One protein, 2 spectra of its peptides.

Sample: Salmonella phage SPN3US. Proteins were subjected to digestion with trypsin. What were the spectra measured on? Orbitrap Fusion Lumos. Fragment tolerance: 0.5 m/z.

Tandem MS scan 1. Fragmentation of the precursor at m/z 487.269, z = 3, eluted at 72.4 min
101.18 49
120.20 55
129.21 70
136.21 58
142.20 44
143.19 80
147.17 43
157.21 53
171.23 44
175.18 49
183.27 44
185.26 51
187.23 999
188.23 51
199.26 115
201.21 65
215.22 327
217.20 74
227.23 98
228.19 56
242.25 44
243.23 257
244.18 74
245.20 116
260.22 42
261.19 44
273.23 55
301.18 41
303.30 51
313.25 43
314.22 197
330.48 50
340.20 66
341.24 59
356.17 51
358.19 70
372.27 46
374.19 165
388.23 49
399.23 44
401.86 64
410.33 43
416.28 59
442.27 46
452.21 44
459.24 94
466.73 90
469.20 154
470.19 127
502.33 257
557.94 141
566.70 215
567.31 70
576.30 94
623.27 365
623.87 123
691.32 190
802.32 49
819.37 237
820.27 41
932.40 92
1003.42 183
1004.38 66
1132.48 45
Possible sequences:
1. TIIEALQDC[Carbamidomethyl]LRK (very strong, 99%)
Matched peaks: 147.17 -> y1; 187.23 -> a2; 215.22 -> b2; 303.30 -> y2; 399.23 -> y3-NH3; 416.28 -> y3; 466.73 -> y7++; 502.33 -> y8++; 557.94 -> y9-H2O++; 566.70 -> y9++; 576.30 -> y4; 623.27 -> y10++; 691.32 -> y5; 802.32 -> y6-NH3; 819.37 -> y6; 820.27 -> y6 isotope; 932.40 -> y7; 1003.42 -> y8; 1004.38 -> y8 isotope; 1132.48 -> y9

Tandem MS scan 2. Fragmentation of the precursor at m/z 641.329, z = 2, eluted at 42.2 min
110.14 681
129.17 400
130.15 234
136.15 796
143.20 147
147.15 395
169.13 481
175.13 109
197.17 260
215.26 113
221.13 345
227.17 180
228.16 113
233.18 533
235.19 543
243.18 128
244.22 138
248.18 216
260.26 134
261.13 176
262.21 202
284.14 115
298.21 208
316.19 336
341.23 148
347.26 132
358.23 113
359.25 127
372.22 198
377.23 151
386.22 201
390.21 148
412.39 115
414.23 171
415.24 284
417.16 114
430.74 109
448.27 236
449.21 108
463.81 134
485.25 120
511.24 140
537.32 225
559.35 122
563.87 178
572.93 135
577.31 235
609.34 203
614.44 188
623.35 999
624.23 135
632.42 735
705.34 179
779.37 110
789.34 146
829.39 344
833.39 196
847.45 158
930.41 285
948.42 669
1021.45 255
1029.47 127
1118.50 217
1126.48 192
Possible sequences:
1. M[Oxidation]INQEIFKDK (very strong, 99%)
Matched peaks: 129.17 -> y1-H2O; 147.15 -> y1; 233.18 -> a2; 243.18 -> b2-H2O; 244.22 -> y2-H2O or b2-NH3; 261.13 -> b2; 262.21 -> y2; 347.26 -> a3; 358.23 -> b3-NH3; 372.22 -> y3-H2O; 390.21 -> y3; 485.25 -> b4-H2O; 511.24 -> y8++ or b8++; 537.32 -> y4; 632.42 -> prec-H2O++; 779.37 -> y6; 1021.45 -> y8; 1118.50 -> b9-NH3

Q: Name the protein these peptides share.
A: Uncharacterized protein (SPN3US_0029, G5DEC2).

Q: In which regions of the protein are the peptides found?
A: MINQEIFKDK (1-10), TIIEALQDCLRK (64-75).

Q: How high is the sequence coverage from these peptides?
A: A total of 22 of 217 residues (10%).